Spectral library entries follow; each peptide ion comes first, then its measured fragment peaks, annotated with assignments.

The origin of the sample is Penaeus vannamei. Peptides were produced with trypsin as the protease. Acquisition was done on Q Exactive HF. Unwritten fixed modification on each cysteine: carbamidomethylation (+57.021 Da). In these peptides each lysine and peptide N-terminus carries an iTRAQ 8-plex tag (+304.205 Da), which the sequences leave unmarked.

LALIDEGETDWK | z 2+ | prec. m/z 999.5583
102.0553 / 158 [imm(E)]
110.0716 / 368
136.0757 / 572
139.0866 / 160
141.0932 / 317
143.0990 / 225
145.1003 / 373
147.1099 / 305
149.1165 / 150
155.0815 / 180
157.0970 / 124
159.0916 / 227 [imm(W)]
163.1111 / 163
175.1193 / 240
183.1491 / 468
197.1278 / 116
199.1075 / 141
201.1823 / 707
203.1835 / 484
205.1903 / 310
211.1440 / 347
215.1401 / 106
217.0796 / 155
219.1925 / 578
221.1940 / 388
223.2009 / 236
227.1021 / 356
244.1404 / 342
253.0790 / 379
284.1241 / 198
298.1391 / 263
305.2079 / 417
323.2197 / 144
355.1620 / 127
373.1830 / 213
390.2989 / 132 [a1]
397.2051 / 110
418.2933 / 828 [b1]
425.2054 / 172
451.3136 / 1000 [y1]
452.3251 / 122
460.1490 / 367
488.2089 / 175
489.3309 / 526 [b2]
521.1876 / 145
565.3571 / 108
582.3536 / 395
602.4159 / 414 [b3]
637.3972 / 419 [y2]
658.2480 / 200
711.4012 / 253
715.5007 / 150 [b4]
824.4794 / 117
830.5278 / 168 [b5]
836.3922 / 133
1040.5574 / 109
1053.3610 / 112
1053.8766 / 114
1087.4033 / 117
1152.5525 / 172
1153.5166 / 115
1202.4323 / 115
1361.7172 / 120 [b10]
1693.8986 / 158
P(correct): 99%

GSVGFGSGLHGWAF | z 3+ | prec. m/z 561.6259
102.0552 / 98
103.0548 / 81
110.0715 / 521 [imm(H)]
127.1312 / 530
130.0654 / 235
133.0434 / 151
136.0756 / 188
141.1027 / 85
143.1012 / 105
145.0991 / 167
147.1007 / 192
157.0973 / 93
158.0810 / 186
158.1086 / 92
159.0916 / 116 [imm(W)]
160.0877 / 309
162.0943 / 119
163.0978 / 182
163.1115 / 140
166.0861 / 949 [y1]
169.0972 / 112
172.1247 / 183
174.1310 / 256
175.1192 / 176
177.1017 / 223
186.1238 / 328
193.0558 / 84
195.0876 / 147
201.1828 / 186
205.0976 / 85
219.1918 / 177
237.1222 / 152 [y2]
250.0856 / 149
253.0792 / 1000
255.0859 / 192
278.1112 / 154
293.0724 / 341
305.2083 / 147
362.2318 / 194 [b1]
391.1565 / 102
418.2927 / 223
421.2684 / 122 [a2]
430.3123 / 239
431.2544 / 353 [b2-H2O]
449.2640 / 699 [b2]
451.3147 / 128
452.2199 / 151
520.3360 / 94 [a3]
530.3222 / 98 [b3-H2O]
531.3773 / 152
548.3358 / 220 [b3]
587.3457 / 82 [b4-H2O]
602.3264 / 151 [b10²⁺]
605.3547 / 711 [b4]
617.2830 / 99 [y5]
630.8365 / 231 [b11²⁺]
695.3285 / 82
709.8755 / 84
823.4832 / 241
931.4442 / 93 [y9]
936.5674 / 83
953.4929 / 97 [b8]
977.5480 / 266
1066.5785 / 210 [b9]
P(correct): 99%

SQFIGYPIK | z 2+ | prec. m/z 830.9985
110.0717 / 169
130.0499 / 208
136.0759 / 221 [imm(Y)]
141.0929 / 177
143.0989 / 203
145.0994 / 292
147.0763 / 435
147.1097 / 170
159.0910 / 91
163.1109 / 136
175.1189 / 196
184.1075 / 80
187.0714 / 178
201.1823 / 638
203.1837 / 249
204.0978 / 499
205.1898 / 100
212.1030 / 618
219.0394 / 175
219.1920 / 492
221.1938 / 196
253.0792 / 79
256.1438 / 84
283.1400 / 263
305.2086 / 259
317.1819 / 158
327.1286 / 119
341.1605 / 79
343.1618 / 131
346.1245 / 86
362.2277 / 100
374.2306 / 89
392.2414 / 146 [b1]
406.2538 / 156
418.2941 / 207
433.2687 / 112
443.2679 / 85
451.3151 / 463 [y1]
519.3411 / 277
520.2950 / 145 [b2]
530.7912 / 163
604.3583 / 144
614.3092 / 79
618.4073 / 399
623.3325 / 435
639.3749 / 89 [a3]
661.4606 / 386 [y3]
662.4557 / 86
667.3718 / 320 [b3]
718.4052 / 184
719.4415 / 88
780.4537 / 172 [b4]
803.4935 / 103
837.4756 / 278 [b5]
848.5026 / 229
881.5347 / 117 [y5]
963.5236 / 1000
972.5365 / 114 [a6]
1000.5409 / 261 [b6]
1245.6531 / 134
1344.7185 / 79
1356.7887 / 137
1357.7711 / 121
1359.6617 / 84
P(correct): 99%

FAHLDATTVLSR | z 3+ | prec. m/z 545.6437
110.0712 / 1000 [imm(H)]
136.0755 / 36
143.0988 / 37
145.0989 / 57
153.1080 / 19
156.0765 / 17
158.0926 / 24 [y1-NH3]
159.0910 / 18
160.0877 / 28
163.1111 / 47
175.1188 / 118 [y1]
181.1081 / 29 [int AH-CO]
201.1226 / 45 [int TV]
201.1819 / 48
209.1027 / 31 [int AH]
219.1919 / 43
223.1547 / 22 [int HL-CO]
229.1169 / 37 [int LD]
245.1246 / 39 [y2-NH3]
251.1493 / 35 [int HL]
253.0788 / 42
262.1518 / 28 [y2]
288.2030 / 36
305.2102 / 52 [whole tag]
308.6955 / 21
316.6925 / 159
330.1899 / 29 [y6-NH3²⁺]
330.6898 / 369 [b3²⁺]
358.2093 / 36 [y3-NH3]
366.1783 / 29 [int HLD]
371.1559 / 17
373.2357 / 21
375.2337 / 51 [y3]
387.2331 / 25 [b4²⁺]
404.2776 / 22
424.2837 / 45 [a1]
444.7450 / 310 [b5²⁺]
451.3212 / 53
452.2767 / 319 [b1]
470.2234 / 19
474.3042 / 51 [y4]
480.2655 / 50 [b6²⁺]
495.3207 / 84 [a2]
521.7885 / 42 [b7-H2O²⁺]
522.3086 / 54
523.3148 / 739 [b2]
539.9768 / 19
556.8089 / 21 [y10²⁺]
557.3133 / 23 [y10²⁺ M+1]
563.2994 / 43
572.3070 / 32 [b8-H2O²⁺]
575.3513 / 98 [y5]
632.3796 / 70 [a3]
660.3730 / 127 [b3]
676.3973 / 142 [y6]
729.4234 / 21 [y7-H2O]
737.9088 / 21
747.4348 / 225 [y7]
818.4443 / 21
844.4508 / 37 [y8-H2O]
862.4614 / 433 [y8]
872.4473 / 20
957.5336 / 18 [y9-H2O]
975.5443 / 193 [y9]
P(correct): 99%